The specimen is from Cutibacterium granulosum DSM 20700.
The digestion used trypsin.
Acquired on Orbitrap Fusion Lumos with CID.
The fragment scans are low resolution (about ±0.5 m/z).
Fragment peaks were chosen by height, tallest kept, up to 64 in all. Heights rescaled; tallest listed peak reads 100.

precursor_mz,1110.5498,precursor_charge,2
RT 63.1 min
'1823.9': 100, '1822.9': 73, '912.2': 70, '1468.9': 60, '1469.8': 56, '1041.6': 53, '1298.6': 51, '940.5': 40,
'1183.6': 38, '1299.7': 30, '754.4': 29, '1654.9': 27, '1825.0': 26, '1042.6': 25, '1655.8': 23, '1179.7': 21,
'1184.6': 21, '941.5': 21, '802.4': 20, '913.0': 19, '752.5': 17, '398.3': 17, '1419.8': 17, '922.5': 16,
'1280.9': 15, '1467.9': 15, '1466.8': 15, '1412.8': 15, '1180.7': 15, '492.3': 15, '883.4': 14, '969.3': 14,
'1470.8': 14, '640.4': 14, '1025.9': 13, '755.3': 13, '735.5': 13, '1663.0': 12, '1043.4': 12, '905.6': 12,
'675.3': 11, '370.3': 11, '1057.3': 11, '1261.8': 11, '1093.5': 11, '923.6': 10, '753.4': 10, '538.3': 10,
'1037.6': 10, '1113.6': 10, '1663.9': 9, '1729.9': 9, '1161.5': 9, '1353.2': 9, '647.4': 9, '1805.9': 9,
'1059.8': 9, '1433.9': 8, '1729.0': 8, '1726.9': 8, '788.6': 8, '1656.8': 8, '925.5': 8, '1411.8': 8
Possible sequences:
* VANLPAGEGLN[Deamidated]AATGEYVDMVK (probable)
Modifications: deamidation on N11
Molecular formula: C96H154N24O34S
Calculated monoisotopic mass: 2219.0780 Da
Precursor error: +3.2 ppm
Matched intensity: 74%
Protein match: Chaperonin GroEL (groEL, U1F8I4)
Species: Cutibacterium granulosum
Neutral mass: 2219.085 Da
Residues the ladder does not order: V1-L4, P5-A6, G7-E8, Y17-V18, D19-K22
Peak labels:
m/z 370.3: a_4
m/z 398.3: b_4
m/z 492.3: y_4
m/z 538.3: a_6
m/z 735.5: b_8-NH3
m/z 752.5: b_8
m/z 753.4: b_8 M+1
m/z 754.4: y_6
m/z 755.3: y_6 M+1
m/z 883.4: y_7
m/z 905.6: b_10-NH3
m/z 912.2: y_18++
m/z 922.5: b_10 or y_8-H2O
m/z 940.5: y_8
m/z 941.5: y_8 M+1
m/z 1037.6: b_11
m/z 1041.6: y_9
m/z 1042.6: y_9 M+1
m/z 1179.7: b_13
m/z 1180.7: b_13 M+1
m/z 1183.6: y_11
m/z 1184.6: y_11 M+1
m/z 1298.6: y_12
m/z 1299.7: y_12 M+1
m/z 1411.8: y_13
m/z 1466.8: b_16
m/z 1467.9: b_16 M+1
m/z 1468.9: y_14
m/z 1469.8: y_14 M+1
m/z 1654.9: y_16
m/z 1655.8: y_16 M+1
m/z 1729.0: b_18
m/z 1729.9: b_18 M+1
m/z 1805.9: y_18-NH3
m/z 1822.9: y_18
m/z 1823.9: y_18 M+1